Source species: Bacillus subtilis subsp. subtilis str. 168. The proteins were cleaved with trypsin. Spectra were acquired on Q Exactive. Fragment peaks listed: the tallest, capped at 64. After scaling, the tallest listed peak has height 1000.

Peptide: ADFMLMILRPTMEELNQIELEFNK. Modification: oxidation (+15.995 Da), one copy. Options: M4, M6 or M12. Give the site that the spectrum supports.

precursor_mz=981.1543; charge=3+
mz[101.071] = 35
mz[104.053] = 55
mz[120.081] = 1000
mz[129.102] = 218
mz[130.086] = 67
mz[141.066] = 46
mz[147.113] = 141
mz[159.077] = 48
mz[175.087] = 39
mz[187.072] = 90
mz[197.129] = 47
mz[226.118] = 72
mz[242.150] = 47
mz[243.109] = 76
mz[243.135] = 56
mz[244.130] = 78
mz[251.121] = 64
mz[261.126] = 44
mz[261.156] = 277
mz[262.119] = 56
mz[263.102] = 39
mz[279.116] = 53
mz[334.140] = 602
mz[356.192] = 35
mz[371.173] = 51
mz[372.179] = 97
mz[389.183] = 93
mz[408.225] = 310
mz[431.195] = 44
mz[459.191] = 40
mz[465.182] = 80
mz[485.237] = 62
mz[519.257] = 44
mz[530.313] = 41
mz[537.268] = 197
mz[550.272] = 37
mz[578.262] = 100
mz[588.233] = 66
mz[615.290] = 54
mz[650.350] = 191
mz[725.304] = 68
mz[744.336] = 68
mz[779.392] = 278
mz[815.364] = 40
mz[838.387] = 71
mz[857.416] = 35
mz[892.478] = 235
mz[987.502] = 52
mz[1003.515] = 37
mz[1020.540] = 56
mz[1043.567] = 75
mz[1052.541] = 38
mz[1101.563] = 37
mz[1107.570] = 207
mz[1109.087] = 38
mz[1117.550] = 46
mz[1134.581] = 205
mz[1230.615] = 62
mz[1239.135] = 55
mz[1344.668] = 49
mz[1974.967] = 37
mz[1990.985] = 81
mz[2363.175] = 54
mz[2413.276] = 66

When tested against b4 at 465.182, b5 at 578.262 and y20^2 at 1239.135, the placement at M6 holds and the placement at M4 does not. The modification must be on M6, not on M12, to fit b7 at 838.387, b9 at 1107.570 and y16 at 1990.985. The peptide is ADFMLM[Oxidation]ILRPTMEELNQIELEFNK, with the modification on M6.

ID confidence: 0.99
Explained peaks: 101.07 -> imm(Q), 104.05 -> imm(M), 120.08 -> imm(F), 129.10 -> y1-18, 130.09 -> y1-17, 147.11 -> y1, 159.08 -> a2, 187.07 -> b2, 242.15 -> internal QI, 243.11 -> internal NQ, 243.14 -> internal EL, 244.13 -> y2-17, 251.12 -> internal FM-28, 261.13 -> internal LM[Oxidation], 261.16 -> y2, 262.12 -> internal FN, 263.10 -> internal DF, 279.12 -> internal FM, 334.14 -> b3, 356.19 -> internal LNQ, 372.18 -> internal EEL, 408.23 -> y3, 459.19 -> internal PTME, 465.18 -> b4, 485.24 -> internal ELNQ, 519.26 -> y4-18, 530.31 -> internal M[Oxidation]ILR, 537.27 -> y4, 550.27 -> a5, 578.26 -> b5, 588.23 -> internal PTMEE, 650.35 -> y5, 725.30 -> b6, 779.39 -> y6, 838.39 -> b7, 892.48 -> y7, 1003.52 -> y8-17, 1020.54 -> y8, 1043.57 -> b9-64, 1052.54 -> y17^2, 1107.57 -> b9, 1109.09 -> y18^2, 1117.55 -> y9-17, 1134.58 -> y9, 1239.14 -> y20^2, 1990.99 -> y16, 2413.28 -> y20-64